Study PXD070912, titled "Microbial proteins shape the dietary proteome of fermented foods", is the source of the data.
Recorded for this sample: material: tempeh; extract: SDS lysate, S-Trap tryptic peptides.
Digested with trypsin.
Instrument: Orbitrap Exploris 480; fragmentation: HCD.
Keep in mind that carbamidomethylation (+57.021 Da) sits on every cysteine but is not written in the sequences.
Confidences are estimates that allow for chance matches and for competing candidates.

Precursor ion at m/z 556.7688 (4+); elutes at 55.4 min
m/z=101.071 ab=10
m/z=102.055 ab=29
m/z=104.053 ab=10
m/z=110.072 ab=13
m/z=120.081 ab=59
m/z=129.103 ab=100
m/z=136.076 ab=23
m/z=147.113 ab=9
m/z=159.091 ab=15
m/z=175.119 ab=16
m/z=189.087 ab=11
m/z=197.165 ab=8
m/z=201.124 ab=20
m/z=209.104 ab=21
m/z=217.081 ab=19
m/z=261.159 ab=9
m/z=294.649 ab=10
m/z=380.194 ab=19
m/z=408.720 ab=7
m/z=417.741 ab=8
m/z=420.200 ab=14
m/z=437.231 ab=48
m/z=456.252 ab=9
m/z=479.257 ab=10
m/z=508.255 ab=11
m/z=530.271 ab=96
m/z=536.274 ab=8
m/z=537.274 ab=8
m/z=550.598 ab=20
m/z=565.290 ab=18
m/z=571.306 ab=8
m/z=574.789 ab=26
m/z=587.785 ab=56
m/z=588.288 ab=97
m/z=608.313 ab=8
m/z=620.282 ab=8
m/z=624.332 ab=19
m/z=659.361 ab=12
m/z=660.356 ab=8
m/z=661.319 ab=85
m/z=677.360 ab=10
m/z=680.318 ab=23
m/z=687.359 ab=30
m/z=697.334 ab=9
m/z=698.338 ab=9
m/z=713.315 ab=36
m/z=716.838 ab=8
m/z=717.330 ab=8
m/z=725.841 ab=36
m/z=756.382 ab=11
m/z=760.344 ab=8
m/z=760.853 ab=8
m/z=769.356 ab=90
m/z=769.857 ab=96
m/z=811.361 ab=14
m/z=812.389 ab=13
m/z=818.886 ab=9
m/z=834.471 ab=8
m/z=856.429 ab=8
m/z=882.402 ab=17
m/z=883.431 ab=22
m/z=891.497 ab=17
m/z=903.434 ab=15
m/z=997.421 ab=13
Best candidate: AHPGGPAVSEFDWGTGETPRR
Assignment confidence: 99%
Mods: none | Molecular formula: C97H142N30O31 | Matched intensity: 62% | Backbone bonds with an ion: 11 of 20 | Observed mass: 2223.046 Da
Ion assignments: immonium E at 102.055; immonium H at 110.072; immonium F at 120.081; immonium W at 159.091; y1+ at 175.119; internal-SE-CO at 189.087; b2+ at 209.104; internal-SE at 217.081; b7++ at 294.649; internal-PGGPA at 380.194; y7++ at 408.720; b5+ at 420.200; y8++ at 437.231; y9++ at 530.271; y10++ at 587.785; b7+ at 588.288; a8+ at 659.361; y11++ at 661.319; b8+ at 687.359; y12-H2O++ at 716.838; y12-NH3++ at 717.330; y12++ at 725.841; b9-H2O+ at 756.382; y13++ at 769.356; y13++ 13C at 769.857; y14++ at 818.886; y8-NH3+ at 856.429; b10+ at 903.434
Likely also present: VYKGQTVGPLTFQTK, 3+, precursor 556.31. Ions: y1+ at 147.113; y5+ at 624.332; b6+ at 677.360; y7+ at 834.471; y8+ at 891.497